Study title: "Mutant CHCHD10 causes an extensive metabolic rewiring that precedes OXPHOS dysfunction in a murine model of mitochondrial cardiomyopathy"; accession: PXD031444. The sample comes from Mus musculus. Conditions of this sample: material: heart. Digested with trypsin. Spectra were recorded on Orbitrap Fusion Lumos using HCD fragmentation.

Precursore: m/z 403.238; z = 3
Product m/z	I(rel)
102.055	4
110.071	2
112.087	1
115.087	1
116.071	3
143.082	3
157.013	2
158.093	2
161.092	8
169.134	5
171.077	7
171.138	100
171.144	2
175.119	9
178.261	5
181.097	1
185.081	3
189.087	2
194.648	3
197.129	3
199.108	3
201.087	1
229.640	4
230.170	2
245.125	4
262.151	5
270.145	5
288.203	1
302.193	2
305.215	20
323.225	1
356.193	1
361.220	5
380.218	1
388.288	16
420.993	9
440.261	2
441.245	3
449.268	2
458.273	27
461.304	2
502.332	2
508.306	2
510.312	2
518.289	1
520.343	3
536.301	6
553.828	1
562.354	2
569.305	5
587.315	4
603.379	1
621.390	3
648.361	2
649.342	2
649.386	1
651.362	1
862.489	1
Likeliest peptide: TSK(tmtpro)EPVSR
Certainty: 0.99
Could also be: none
Modified residues: a TMTpro tag on K3
Chemical formula: C45[13C]7H91N13[15N]2O17
Calculated monoisotopic mass: 1206.6893 Da
Backbone bonds with an ion: 7 of 7
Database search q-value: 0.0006
Protein: AP-2 complex subunit alpha-1 (Ap2a1, P17426)
Precursor neutral mass: 1206.692 Da
Peak assignments: 175.119 -> y1 | 262.151 -> y2 | 361.220 -> y3 | 458.273 -> y4 | 229.640 -> y4 2+ | 587.315 -> y5 | 510.312 -> y6 2+ | 553.828 -> y7 2+ | 189.087 -> b2 | 621.390 -> b3 | 158.093 -> y1-NH3 | 245.125 -> y2-NH3 | 440.261 -> y4-H2O | 441.245 -> y4-NH3 | 569.305 -> y5-H2O | 171.077 -> b2-H2O | 603.379 -> b3-H2O | 302.193 -> b3-H2O 2+ | 161.092 -> a2 | 649.386 -> internal SK(tmtpro)E | 102.055 -> immonium E | 112.087 -> immonium R-NH3 | 305.215 -> cleaved tag